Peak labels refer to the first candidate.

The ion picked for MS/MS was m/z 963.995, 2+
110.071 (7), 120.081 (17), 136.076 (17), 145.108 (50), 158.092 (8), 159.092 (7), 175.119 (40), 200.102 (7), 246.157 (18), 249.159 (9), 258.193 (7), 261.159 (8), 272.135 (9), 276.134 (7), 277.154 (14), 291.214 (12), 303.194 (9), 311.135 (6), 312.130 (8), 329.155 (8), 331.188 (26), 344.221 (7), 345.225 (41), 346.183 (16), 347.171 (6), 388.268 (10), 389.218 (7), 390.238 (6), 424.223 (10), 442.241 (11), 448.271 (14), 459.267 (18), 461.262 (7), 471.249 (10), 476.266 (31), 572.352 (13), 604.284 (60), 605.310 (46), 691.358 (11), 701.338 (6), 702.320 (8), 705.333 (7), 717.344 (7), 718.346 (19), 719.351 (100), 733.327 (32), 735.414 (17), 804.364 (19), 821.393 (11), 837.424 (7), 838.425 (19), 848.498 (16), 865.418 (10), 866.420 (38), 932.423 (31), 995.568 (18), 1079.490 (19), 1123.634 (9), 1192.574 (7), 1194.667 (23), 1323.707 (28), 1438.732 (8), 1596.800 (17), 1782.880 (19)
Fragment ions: 175.119: y1 +R, 346.183: y3 +GN, 459.267: y4 +L, 572.352: y5 +I, 735.414: y6 +Y, 848.498: y7 +I, 995.568: y8 +F, 1123.634: y9 +Q, 1194.667: y10 +A, 1323.707: y11 +E, 1438.732: y12 +D, 1596.800: y14 +GT, 331.188: b1 +[+144.1021]-W, 604.284: b4 +GTD, 733.327: b5 +E, 804.364: b6 +A, 932.423: b7 +Q, 1079.490: b8 +F, 1192.574: b9 +I, 158.092: y1-NH3, 272.135: y2-NH3, 329.155: y3-NH3, 442.241: y4-NH3, 471.249: b3-H2O, 303.194: a1, 461.262: a3, 705.333: a5, 200.102: AQ internal, 249.159: IY-CO internal, 261.159: FI internal, 276.134: QF internal, 277.154: IY internal, 347.171: AQF internal, 389.218: QFI internal, 390.238: IYI internal, 424.223: FIY internal, 120.081: Imm-F, 136.076: Imm-Y, 159.092: Imm-W, 145.108: tag ion
Proposed peptides: {"[+144.1021]-WGTDEAQFIYILGNR": 0.99}
PTMs: an iTRAQ 4-plex tag on the N-terminus
Chemical formula: C86[13C]3H131N22[15N]O25
Calculated mass: 1925.9757 Da
Share of listed intensity explained: 59%
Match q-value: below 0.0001
Stretches of unproven order: G2-T3, G13-N14

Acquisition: Sample organism: Mus musculus. The sample: material: sperm; itraq mix: Cmtm4 knockout and wild type. Proteins were cut into peptides with trypsin. Data acquired on Q Exactive.